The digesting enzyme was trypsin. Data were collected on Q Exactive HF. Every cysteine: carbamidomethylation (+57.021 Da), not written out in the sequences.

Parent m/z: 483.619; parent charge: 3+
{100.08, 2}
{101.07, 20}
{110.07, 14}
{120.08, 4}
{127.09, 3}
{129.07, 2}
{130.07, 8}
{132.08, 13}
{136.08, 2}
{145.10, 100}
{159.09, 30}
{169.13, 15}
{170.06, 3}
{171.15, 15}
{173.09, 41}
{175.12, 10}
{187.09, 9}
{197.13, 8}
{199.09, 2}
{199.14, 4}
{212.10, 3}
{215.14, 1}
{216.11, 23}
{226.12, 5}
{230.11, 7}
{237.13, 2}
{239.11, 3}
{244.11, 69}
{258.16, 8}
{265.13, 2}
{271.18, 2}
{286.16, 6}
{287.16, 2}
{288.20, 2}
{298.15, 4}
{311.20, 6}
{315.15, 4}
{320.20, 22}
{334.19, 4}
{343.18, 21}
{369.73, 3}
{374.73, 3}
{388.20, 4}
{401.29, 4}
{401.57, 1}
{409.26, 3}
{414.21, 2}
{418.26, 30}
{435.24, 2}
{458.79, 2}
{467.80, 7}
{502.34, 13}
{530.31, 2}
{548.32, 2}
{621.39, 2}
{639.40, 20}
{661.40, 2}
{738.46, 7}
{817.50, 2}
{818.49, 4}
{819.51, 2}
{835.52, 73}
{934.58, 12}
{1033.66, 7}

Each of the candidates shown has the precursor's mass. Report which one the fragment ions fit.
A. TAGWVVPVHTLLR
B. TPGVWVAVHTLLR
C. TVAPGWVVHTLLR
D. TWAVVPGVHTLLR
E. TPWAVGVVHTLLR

Chosen: A (TAGWVVPVHTLLR).

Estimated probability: 99%
Matched peaks: 101.07 int(AG-CO) | 110.07 immonium H | 129.07 int(AG) | 145.10 a2 | 159.09 immonium W | 169.13 int(VP-CO) | 171.15 int(VV-CO) | 173.09 b2 | 175.12 y1 | 197.13 int(VP) | 199.14 int(VV) | 212.10 b3-H2O | 215.14 int(TL) | 216.11 int(GW-CO) | 230.11 b3 | 237.13 int(VH) | 239.11 int(HT) | 244.11 int(GW) | 258.16 int(WV-CO) | 271.18 y2-NH3 | 286.16 int(WV) | 288.20 y2 | 311.20 y5-H2O(2+) | 315.15 int(AGW) | 320.20 y5(2+) | 334.19 int(PVH) | 343.18 int(GWV) | 369.73 y6(2+) | 401.29 y3 | 409.26 y7-H2O(2+) | 414.21 int(AGWV) | 418.26 y7(2+) | 435.24 int(PVHT) | 458.79 y8-H2O(2+) | 467.80 y8(2+) | 502.34 y4 | 548.32 int(PVHTL) | 621.39 y5-H2O | 639.40 y5 | 661.40 int(PVHTLL) | 738.46 y6 | 818.49 y7-NH3 | 835.52 y7 | 934.58 y8 | 1033.66 y9